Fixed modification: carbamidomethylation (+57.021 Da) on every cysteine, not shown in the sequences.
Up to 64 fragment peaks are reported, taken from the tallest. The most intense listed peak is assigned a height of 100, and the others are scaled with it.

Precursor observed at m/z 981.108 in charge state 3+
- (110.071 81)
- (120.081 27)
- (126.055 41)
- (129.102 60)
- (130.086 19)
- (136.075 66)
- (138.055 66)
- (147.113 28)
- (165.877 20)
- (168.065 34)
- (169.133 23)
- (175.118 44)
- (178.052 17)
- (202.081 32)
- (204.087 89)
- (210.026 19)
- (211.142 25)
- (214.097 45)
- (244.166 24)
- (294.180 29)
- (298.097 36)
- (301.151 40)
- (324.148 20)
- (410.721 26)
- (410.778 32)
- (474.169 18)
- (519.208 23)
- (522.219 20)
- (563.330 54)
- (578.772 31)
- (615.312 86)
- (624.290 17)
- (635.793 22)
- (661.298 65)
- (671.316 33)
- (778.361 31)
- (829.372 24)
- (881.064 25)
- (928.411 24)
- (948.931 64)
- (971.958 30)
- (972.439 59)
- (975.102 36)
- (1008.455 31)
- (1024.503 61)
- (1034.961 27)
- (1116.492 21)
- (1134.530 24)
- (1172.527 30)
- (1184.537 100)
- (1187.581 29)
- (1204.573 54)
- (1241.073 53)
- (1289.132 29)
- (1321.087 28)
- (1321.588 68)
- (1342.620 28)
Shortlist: {"NSVCHSSTVIANAFMHCGTTSDQFLR as its M+1 isotope": "45%", "NSVCHSSTVIAN[Deamidated]AFMHCGTTSDQFLR": "25%"}
The 1 Da shift has two readings: isotope or deamidation.
Precursor neutral mass: 2940.302 Da (M+1 peak)
Interpreted peaks under the best match:
- (110.071 81) (imm(H))
- (120.081 27) (imm(F))
- (126.055 41) (unknown)
- (129.102 60) (unknown)
- (130.086 19) (unknown)
- (136.075 66) (unknown)
- (138.055 66) (unknown)
- (147.113 28) (unknown)
- (165.877 20) (unknown)
- (168.065 34) (unknown)
- (169.133 23) (unknown)
- (175.118 44) (y1+)
- (178.052 17) (unknown)
- (202.081 32) (b2+)
- (204.087 89) (unknown)
- (210.026 19) (unknown)
- (211.142 25) (unknown)
- (214.097 45) (unknown)
- (244.166 24) (unknown)
- (294.180 29) (unknown)
- (298.097 36) (unknown)
- (301.151 40) (b3+)
- (324.148 20) (unknown)
- (410.721 26) (unknown)
- (410.778 32) (unknown)
- (474.169 18) (unknown)
- (519.208 23) (unknown)
- (522.219 20) (unknown)
- (563.330 54) (y4+)
- (578.772 31) (b11++)
- (615.312 86) (unknown)
- (624.290 17) (unknown)
- (635.793 22) (b12++)
- (661.298 65) (y11++)
- (671.316 33) (b13++)
- (778.361 31) (unknown)
- (829.372 24) (unknown)
- (881.064 25) (unknown)
- (928.411 24) (y16++)
- (948.931 64) (unknown)
- (971.958 30) (unknown)
- (972.439 59) (unknown)
- (975.102 36) (precursor-NH3+++)
- (1008.455 31) (unknown)
- (1024.503 61) (y9+)
- (1034.961 27) (unknown)
- (1116.492 21) (unknown)
- (1134.530 24) (unknown)
- (1172.527 30) (unknown)
- (1184.537 100) (y10+)
- (1187.581 29) (unknown)
- (1204.573 54) (unknown)
- (1241.073 53) (unknown)
- (1289.132 29) (unknown)
- (1321.087 28) (unknown)
- (1321.588 68) (y11+)
- (1342.620 28) (unknown)

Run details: This sample is of Dreissena rostriformis bugensis origin. Conditions of this sample: material: digestive gland. Peptides were generated by digestion with trypsin. Measured on Q Exactive HF-X.